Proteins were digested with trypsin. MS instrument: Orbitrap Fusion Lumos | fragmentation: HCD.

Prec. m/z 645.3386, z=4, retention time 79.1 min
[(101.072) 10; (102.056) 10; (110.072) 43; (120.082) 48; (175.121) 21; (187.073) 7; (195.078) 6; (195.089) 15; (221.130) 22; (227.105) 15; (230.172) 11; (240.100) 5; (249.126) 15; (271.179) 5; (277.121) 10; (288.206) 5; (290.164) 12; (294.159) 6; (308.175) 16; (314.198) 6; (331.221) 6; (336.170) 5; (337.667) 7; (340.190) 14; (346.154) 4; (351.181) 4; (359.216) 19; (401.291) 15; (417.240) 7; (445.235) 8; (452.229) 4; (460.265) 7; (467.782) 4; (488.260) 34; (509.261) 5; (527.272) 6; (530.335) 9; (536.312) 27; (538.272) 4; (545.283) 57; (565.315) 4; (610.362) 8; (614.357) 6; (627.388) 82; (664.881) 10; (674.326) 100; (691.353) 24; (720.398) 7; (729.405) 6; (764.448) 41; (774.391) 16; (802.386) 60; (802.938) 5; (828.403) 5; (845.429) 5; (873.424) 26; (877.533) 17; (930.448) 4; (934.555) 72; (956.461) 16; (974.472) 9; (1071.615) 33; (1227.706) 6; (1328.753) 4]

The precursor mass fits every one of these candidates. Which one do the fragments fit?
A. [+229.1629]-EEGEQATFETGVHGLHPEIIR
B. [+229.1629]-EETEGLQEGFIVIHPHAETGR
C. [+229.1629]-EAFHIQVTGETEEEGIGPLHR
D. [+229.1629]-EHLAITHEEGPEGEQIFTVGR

Answer: A

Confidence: very high
What each peak is: immonium Q at 101.072 | immonium E at 102.056 | immonium H at 110.072 | immonium F at 120.082 | y1 at 175.121 | int(EG) at 187.073 | int(HG) at 195.089 | int(TF-CO) at 221.130 | int(PE) at 227.105 | intact tag at 230.172 | int(TF) at 249.126 | y2-NH3 at 271.179 | int(FE) at 277.121 | y2 at 288.206 | int(GVH) at 294.159 | int(HGL) at 308.175 | y5^2 at 314.198 | a1 at 331.221 | int(PEI) at 340.190 | int(GVHG) at 351.181 | b1 at 359.216 | y3 at 401.291 | int(HGLH) at 445.235 | a2 at 460.265 | y8^2 at 467.782 | b2 at 488.260 | b3-H2O at 527.272 | y4 at 530.335 | y9^2 at 536.312 | b3 at 545.283 | y5-NH3 at 610.362 | y11^2 at 614.357 | y5 at 627.388 | y12^2 at 664.881 | b4 at 674.326 | y13-H2O^2 at 720.398 | y13^2 at 729.405 | y6 at 764.448 | a5 at 774.391 | b5 at 802.386 | y14^2 at 802.938 | a6 at 845.429 | b6 at 873.424 | y7 at 877.533 | y8 at 934.555 | b7-H2O at 956.461 | b7 at 974.472 | y9 at 1071.615 | y11 at 1227.706 | y12 at 1328.753